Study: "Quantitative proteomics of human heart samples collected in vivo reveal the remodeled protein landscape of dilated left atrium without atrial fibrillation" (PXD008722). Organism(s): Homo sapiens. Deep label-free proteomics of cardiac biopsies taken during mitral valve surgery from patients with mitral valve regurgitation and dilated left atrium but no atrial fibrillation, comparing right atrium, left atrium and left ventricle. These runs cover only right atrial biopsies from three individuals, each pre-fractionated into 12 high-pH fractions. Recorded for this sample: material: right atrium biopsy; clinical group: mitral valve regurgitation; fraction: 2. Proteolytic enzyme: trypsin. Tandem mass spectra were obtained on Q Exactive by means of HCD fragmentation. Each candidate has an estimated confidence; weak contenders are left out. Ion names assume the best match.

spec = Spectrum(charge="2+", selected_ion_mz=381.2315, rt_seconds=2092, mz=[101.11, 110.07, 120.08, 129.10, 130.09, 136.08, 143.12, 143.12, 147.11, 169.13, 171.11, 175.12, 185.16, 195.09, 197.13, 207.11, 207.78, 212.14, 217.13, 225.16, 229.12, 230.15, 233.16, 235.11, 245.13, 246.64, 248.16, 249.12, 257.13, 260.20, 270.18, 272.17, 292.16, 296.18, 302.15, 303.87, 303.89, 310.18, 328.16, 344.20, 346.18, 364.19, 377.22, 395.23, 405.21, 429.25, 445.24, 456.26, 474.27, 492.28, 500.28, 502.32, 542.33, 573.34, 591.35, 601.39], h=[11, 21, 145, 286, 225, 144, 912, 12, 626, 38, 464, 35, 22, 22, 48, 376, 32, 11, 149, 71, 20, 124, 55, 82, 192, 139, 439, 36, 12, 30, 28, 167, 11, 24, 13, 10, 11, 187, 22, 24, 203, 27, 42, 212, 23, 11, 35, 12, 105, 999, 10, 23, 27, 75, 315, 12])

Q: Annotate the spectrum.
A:
| m/z | ion |
|---|---|
| 147.11 | y1 +K |
| 248.16 | y2 +T |
| 395.23 | y3 +F |
| 492.28 | y4 +P |
| 246.64 | y4++ |
| 591.35 | y5 +V |
| 296.18 | y5++ |
| 171.11 | b2 +GL |
| 270.18 | b3 +V |
| 129.10 | y1-H2O |
| 130.09 | y1-NH3 |
| 230.15 | y2-H2O |
| 377.22 | y3-H2O |
| 474.27 | y4-H2O |
| 573.34 | y5-H2O |
| 143.12 | a2 |
| 169.13 | internal VP-CO |
| 197.13 | internal VP |
| 217.13 | internal PF-CO |
| 245.13 | internal PF |
| 249.12 | internal FT |
| 328.16 | internal PFT-H2O |
| 344.20 | internal VPF |
| 346.18 | internal PFT |
| 445.24 | internal VPFT |
| 101.11 | K immonium |
| 120.08 | F immonium |

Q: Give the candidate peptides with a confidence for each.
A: GLVPFTK
Confidence: probable